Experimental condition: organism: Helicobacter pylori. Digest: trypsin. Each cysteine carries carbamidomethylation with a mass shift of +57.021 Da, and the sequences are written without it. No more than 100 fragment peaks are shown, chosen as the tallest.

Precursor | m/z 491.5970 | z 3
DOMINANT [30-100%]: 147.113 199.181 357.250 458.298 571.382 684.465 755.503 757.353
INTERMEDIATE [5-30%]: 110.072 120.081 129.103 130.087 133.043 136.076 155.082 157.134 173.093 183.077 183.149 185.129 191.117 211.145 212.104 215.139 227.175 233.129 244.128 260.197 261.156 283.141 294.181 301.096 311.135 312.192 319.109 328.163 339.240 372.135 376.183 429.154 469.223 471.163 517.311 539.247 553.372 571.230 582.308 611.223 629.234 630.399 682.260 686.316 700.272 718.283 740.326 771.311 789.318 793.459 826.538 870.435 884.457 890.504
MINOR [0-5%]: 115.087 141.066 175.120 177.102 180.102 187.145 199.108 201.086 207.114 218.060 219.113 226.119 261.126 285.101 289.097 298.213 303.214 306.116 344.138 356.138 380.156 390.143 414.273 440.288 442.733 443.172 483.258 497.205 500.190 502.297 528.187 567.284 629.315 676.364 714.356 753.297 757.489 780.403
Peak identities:
147.113  y1+
260.197  y2+
357.250  y3+
458.298  y4+
571.382  y5+
684.465  y6+
755.503  y7+
826.538  y8+
201.086  b2+
718.283  b8+
789.318  b9+
129.103  y1-H2O+
130.087  y1-NH3+
339.240  y3-H2O+
440.288  y4-H2O+
553.372  y5-H2O+
183.077  b2-H2O+
311.135  b4-H2O+
471.163  b5-H2O+
528.187  b6-H2O+
629.234  b7-H2O+
700.272  b8-H2O+
771.311  b9-H2O+
173.093  a2+
226.119  int TAA-H2O
244.128  int TAA
289.097  int GAC
294.181  int ITP-H2O
298.213  int AII
301.096  int CGT-H2O
312.192  int ITP
319.109  int CGT
390.143  int ACGT
133.043  Imm-C(cam)
Ranking: {"EAGACGTAAIITPIK": 0.99}
Matched intensity: 47%
Backbone bonds with an ion: 9 of 14
Protein: Branched-chain-amino-acid aminotransferase (ilvE, O26004)
Observed mass: 1471.769 Da
Residues the ladder does not order: E1-A2, G3-T7
Likely co-fragmented peptide: HM(ox)ALIPYIVDRK (3+), giving b2+ 285.101, y2+ 303.214, b3+ 356.138, b4+ 469.223, y4+ 517.311, b5+ 582.308, y6+ 793.459, y7+ 890.504